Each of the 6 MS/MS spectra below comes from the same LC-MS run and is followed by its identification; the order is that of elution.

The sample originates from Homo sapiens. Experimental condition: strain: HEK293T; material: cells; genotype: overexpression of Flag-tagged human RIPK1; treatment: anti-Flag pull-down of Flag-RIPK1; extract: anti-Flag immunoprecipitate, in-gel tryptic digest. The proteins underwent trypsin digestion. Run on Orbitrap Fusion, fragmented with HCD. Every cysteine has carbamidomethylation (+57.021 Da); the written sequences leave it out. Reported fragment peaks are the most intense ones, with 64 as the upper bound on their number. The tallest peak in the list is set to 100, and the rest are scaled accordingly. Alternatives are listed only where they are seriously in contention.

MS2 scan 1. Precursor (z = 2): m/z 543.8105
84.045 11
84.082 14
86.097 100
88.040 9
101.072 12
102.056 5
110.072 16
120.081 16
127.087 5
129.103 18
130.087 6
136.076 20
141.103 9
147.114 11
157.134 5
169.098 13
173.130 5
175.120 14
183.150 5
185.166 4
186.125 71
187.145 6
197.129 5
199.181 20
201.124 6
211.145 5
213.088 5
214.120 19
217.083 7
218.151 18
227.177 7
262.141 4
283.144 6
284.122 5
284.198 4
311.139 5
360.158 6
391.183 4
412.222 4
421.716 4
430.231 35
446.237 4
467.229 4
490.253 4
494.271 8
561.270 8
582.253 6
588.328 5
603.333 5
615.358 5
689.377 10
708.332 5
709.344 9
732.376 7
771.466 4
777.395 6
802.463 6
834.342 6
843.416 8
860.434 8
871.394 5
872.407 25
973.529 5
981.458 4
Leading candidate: LLQELVEDK
How sure: 0.99
Mods: none | Cleavages seen: 8 of 8 | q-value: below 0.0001 | Residues the ladder does not order: none
Fragment assignments: 84.045 [Imm-E-H2O], 84.082 [Imm-K-NH3], 86.097 [Imm-L/I], 88.040 [Imm-D], 101.072 [Imm-Q], 102.056 [Imm-E], 129.103 [y1-H2O+], 130.087 [y1-NH3+], 147.114 [y1+], 199.181 [a2+], 227.177 [b2+], 262.141 [y2+], 391.183 [y3+], 421.716 [y7-H2O++], 490.253 [y4+], 603.333 [y5+], 732.376 [y6+], 843.416 [y7-NH3+], 860.434 [y7+], 973.529 [y8+]

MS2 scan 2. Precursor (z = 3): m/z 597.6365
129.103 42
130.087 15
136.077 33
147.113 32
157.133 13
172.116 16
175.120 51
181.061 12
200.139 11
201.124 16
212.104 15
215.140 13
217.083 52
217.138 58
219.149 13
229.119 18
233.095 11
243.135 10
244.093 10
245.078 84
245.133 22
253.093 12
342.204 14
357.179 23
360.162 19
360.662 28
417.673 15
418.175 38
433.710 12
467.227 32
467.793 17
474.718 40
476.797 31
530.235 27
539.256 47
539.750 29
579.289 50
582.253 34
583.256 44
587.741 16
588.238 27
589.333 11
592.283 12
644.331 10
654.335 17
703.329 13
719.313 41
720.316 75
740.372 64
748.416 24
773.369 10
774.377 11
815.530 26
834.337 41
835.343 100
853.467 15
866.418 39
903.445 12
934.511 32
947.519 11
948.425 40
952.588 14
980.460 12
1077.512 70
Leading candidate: MILENIPNPDHEVNR
How sure: 0.90
Mods: none | Cleavages seen: 6 of 14 | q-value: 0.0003 | Residues the ladder does not order: M1-I2, L3-I6, P9-D10, H11-N14
Fragment assignments: 175.120 [y1+], 217.138 [a2+], 245.133 [b2+], 433.710 [y7++], 539.256 [y9++], 654.335 [y5+], 866.418 [y7+], 980.460 [y8+], 1077.512 [y9+]

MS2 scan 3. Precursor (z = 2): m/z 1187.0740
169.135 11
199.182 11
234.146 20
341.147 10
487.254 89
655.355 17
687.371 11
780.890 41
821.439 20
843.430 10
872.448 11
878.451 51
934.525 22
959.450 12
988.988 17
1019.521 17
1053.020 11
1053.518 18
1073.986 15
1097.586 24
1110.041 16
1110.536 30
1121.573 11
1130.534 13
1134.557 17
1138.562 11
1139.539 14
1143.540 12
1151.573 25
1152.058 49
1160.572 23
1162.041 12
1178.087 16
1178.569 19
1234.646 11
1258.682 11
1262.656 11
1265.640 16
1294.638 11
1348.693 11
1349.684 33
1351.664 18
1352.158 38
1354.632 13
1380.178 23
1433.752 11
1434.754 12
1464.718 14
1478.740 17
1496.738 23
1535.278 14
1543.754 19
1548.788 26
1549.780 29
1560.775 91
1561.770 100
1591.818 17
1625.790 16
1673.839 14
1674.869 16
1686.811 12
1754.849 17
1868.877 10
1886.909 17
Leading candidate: IINDYEEFSKDFGQSLPNEK
How sure: 0.99
Mods: none | Cleavages seen: 13 of 19 | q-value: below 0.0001 | Residues the ladder does not order: N3-D4, G13-Q14, S15-L16, P17-K20
Fragment assignments: 199.182 [a2+], 341.147 [internal PNE], 487.254 [y4+], 687.371 [y6+], 872.448 [y8+], 959.450 [y16++], 1019.521 [y9+], 1073.986 [y18++], 1130.534 [y19++], 1134.557 [y10+], 1178.087 [precursor-H2O++], 1178.569 [precursor-NH3++], 1262.656 [y11+], 1349.684 [y12+], 1354.632 [b11+], 1478.740 [y13-H2O+], 1496.738 [y13+], 1625.790 [y14+], 1754.849 [y15+], 1868.877 [b16-H2O+], 1886.909 [b16+]

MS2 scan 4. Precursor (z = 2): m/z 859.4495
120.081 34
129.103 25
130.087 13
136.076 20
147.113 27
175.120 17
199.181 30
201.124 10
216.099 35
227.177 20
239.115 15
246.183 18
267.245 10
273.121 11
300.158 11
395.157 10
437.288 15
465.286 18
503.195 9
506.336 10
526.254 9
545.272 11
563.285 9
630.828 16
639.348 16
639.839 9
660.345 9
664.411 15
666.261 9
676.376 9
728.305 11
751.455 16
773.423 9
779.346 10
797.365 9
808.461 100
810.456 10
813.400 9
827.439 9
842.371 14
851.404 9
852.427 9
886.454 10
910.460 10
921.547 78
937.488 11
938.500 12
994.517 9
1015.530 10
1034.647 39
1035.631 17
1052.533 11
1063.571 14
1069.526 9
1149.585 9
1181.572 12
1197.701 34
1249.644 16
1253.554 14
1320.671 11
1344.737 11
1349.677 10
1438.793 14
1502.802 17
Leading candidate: SQGTM(+15.99)YLLGSGTFIVK
How sure: 0.99
Mods: oxidation on M5 | Cleavages seen: 10 of 15 | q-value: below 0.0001 | Residues the ladder does not order: S1-Q2, Y6-L7, G9-S10, G11-T12, F13-I14
Fragment assignments: 120.081 [Imm-F], 129.103 [y1-H2O+], 130.087 [y1-NH3+], 136.076 [Imm-Y], 147.113 [y1+], 199.181 [internal LL-CO], 216.099 [b2+], 227.177 [internal LL], 246.183 [y2+], 273.121 [b3+], 503.195 [b5-H2O+], 506.336 [y4+], 664.411 [y6+], 666.261 [b6-H2O+], 779.346 [b7-H2O+], 797.365 [b7+], 808.461 [y8+], 921.547 [y9+], 1197.701 [y11+], 1344.737 [y12+], 1502.802 [y14+]

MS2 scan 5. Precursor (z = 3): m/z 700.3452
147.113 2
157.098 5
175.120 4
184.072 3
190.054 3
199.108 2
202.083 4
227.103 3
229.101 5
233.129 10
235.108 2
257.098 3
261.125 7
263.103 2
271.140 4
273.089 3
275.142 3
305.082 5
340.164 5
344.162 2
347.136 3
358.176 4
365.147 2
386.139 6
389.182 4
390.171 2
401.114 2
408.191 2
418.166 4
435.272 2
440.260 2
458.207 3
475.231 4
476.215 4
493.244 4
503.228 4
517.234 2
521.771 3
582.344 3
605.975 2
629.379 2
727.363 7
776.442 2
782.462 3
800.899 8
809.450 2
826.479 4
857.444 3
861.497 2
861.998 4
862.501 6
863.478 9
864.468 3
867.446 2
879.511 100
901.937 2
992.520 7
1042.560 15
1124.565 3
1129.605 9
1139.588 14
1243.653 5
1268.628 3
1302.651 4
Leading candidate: (+42.01)-M(+15.99)DLVGVASPEPGTAAAWGPSK
How sure: 0.90
Mods: acetylation on the N-terminus and oxidation on M1 | Cleavages seen: 7 of 20 | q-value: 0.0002 | Residues the ladder does not order: G5-S8, P9-E10, P11-S20
Fragment assignments: 147.113 [y1+], 157.098 [y3-H2O++], 190.054 [b1+], 305.082 [b2+], 390.171 [a3+], 418.166 [b3+], 517.234 [b4+], 521.771 [y11++], 1268.628 [y13+]
Likely also present: GVNSYPSLFIFR (2+), giving 175.120 [y1+], 271.140 [b3+], 358.176 [b4+], 435.272 [y3+], 582.344 [y4+], 782.462 [y6+], 879.511 [y7+], 1129.605 [y9+], 1243.653 [y10+]

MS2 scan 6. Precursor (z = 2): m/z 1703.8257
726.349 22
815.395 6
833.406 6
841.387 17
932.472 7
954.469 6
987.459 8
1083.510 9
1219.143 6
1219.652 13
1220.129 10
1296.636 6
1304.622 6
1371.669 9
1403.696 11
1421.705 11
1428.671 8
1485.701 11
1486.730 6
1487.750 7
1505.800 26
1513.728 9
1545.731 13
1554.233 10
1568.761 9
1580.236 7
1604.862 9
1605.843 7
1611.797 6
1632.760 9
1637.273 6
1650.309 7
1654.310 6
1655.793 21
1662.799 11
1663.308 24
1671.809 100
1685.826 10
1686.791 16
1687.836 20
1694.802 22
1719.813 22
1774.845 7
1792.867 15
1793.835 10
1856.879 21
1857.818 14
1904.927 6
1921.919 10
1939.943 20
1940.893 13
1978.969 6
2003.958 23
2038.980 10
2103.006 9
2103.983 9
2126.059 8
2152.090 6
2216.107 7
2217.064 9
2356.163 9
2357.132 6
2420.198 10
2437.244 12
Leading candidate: LADQCTGLQGFLVFHSFGGGTGSGFTSLLM(+15.99)ER
How sure: 0.90
Mods: oxidation on M30 | Cleavages seen: 11 of 31 | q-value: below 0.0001 | Residues the ladder does not order: L1-D3, Q4-Q9, G10-F11, G20-R32
Fragment assignments: 841.387 [b8-H2O+], 987.459 [b9+], 1296.636 [y12-H2O+], 1304.622 [b12+], 1371.669 [y13+], 1403.696 [b13+], 1421.705 [y15-CH4SO+], 1428.671 [y14+], 1485.701 [y15+], 1545.731 [y29-NH3++], 1554.233 [y29++], 1632.760 [y16+], 1671.809 [precursor-CH4SO++], 1687.836 [b15+], 1694.802 [precursor-H2O++], 1719.813 [y17+], 1774.845 [b16+], 1792.867 [y18-CH4SO+], 1856.879 [y18+], 1904.927 [b17-NH3+], 1921.919 [b17+], 1939.943 [y19-CH4SO+], 1978.969 [b18+], 2003.958 [y19+], 2103.006 [y20+], 2152.090 [y21-CH4SO+], 2216.107 [y21+], 2420.198 [y23+]